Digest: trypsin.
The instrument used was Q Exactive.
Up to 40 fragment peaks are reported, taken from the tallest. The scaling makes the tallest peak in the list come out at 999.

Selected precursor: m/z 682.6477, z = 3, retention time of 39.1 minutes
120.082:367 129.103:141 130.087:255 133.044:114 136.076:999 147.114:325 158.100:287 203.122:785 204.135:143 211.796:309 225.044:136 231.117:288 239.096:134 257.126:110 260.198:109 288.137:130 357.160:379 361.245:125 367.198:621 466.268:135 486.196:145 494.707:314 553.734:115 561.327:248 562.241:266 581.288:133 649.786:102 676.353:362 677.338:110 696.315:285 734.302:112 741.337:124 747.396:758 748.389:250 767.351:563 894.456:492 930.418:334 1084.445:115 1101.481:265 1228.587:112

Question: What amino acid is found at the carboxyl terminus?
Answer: K, lysine.

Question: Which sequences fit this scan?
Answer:
1. MVGAQAGTTQGNYADDVYGK - 99%

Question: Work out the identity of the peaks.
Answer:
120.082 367 ?
129.103 141 y1-18
130.087 255 y1-17
133.044 114 ?
136.076 999 imm Y
147.114 325 y1
158.100 287 ?
203.122 785 a2
204.135 143 y2
211.796 309 ?
225.044 136 ?
231.117 288 b2
239.096 134 ?
257.126 110 int. GAQ
260.198 109 ?
288.137 130 b3
357.160 379 ?
361.245 125 ?
367.198 621 y3
466.268 135 y4
486.196 145 ?
494.707 314 ?
553.734 115 ?
561.327 248 ?
562.241 266 ?
581.288 133 y5
649.786 102 ?
676.353 362 ?
677.338 110 ?
696.315 285 y6
734.302 112 ?
741.337 124 ?
747.396 758 ?
748.389 250 ?
767.351 563 y7
894.456 492 ?
930.418 334 y8
1084.445 115 y10-17
1101.481 265 y10
1228.587 112 ?